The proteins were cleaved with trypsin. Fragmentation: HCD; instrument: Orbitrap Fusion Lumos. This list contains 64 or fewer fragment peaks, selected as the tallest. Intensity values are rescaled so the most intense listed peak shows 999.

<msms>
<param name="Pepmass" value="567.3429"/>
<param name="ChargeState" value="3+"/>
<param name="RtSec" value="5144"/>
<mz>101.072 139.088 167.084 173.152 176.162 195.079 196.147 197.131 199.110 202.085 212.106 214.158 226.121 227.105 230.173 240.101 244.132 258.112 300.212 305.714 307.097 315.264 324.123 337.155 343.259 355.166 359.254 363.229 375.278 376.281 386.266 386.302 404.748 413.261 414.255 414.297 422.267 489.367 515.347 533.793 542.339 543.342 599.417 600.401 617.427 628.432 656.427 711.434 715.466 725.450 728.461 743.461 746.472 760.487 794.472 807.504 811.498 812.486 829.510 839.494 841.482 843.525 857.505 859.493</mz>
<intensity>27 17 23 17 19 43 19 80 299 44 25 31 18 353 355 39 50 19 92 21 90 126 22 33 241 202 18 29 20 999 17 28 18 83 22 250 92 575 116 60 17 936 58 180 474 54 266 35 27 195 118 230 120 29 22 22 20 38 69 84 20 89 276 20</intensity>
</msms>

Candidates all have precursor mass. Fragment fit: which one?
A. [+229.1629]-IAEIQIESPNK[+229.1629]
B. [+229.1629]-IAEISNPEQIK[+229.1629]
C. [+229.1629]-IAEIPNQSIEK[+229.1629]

Answer: B
b and y ions with a match: 5 for A, 12 for B and 5 for C.

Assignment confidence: 0.99
Fragment annotation:
- 101.07: Q immonium
- 199.11: PE-28 internal
- 202.09: SN internal
- 212.11: NP internal
- 227.11: PE internal
- 230.17: cleaved tag
- 240.10: EQ-18 internal
- 258.11: EQ internal
- 315.26: a(1)
- 337.16: PEQ-18 internal
- 343.26: b(1)
- 355.17: PEQ internal
- 359.25: y(1)-17
- 376.28: y(1)
- 386.30: a(2)
- 413.26: y(5)-18(2+)
- 414.30: b(2)
- 422.27: y(5)(2+)
- 489.37: y(2)
- 515.35: a(3)
- 543.34: b(3)
- 599.42: y(3)-18
- 600.40: y(3)-17
- 617.43: y(3)
- 628.43: a(4)
- 656.43: b(4)
- 715.47: a(5)
- 725.45: b(5)-18
- 728.46: y(4)-18
- 743.46: b(5)
- 746.47: y(4)
- 829.51: a(6)
- 839.49: b(6)-18
- 843.53: y(5)
- 857.51: b(6)